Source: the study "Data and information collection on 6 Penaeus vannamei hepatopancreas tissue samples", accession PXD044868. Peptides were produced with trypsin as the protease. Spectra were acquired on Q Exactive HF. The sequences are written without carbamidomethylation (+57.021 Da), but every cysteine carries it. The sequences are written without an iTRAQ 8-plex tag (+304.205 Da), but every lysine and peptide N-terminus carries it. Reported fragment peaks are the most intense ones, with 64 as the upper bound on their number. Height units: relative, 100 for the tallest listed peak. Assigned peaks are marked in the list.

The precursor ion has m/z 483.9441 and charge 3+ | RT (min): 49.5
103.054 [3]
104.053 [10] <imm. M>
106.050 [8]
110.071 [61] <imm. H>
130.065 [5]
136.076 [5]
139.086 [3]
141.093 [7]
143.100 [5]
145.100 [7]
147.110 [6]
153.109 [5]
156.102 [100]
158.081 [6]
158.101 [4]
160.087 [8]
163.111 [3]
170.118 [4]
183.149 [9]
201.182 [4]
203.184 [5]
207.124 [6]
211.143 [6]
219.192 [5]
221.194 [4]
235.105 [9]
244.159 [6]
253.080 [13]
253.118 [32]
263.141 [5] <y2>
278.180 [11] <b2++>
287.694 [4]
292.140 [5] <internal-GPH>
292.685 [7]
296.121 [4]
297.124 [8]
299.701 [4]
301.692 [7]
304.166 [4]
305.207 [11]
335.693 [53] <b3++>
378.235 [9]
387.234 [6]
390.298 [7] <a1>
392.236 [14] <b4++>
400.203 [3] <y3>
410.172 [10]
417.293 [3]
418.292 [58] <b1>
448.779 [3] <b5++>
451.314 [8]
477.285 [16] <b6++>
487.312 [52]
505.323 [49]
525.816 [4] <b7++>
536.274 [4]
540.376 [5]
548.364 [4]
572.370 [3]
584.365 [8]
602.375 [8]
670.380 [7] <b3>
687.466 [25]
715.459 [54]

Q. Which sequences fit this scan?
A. LHDLLGPHML - firm

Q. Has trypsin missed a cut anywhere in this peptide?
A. No missed cleavages.

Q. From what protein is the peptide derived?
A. Chromodomain-helicase-DNA-binding protein Mi-2-like protein (C7M84_010750, A0A3R7MVU1), residues 727 to 736.

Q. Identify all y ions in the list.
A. y2 and y3.

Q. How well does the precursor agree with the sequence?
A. Theory gives m/z 483.9445; the error is then -0.8 ppm.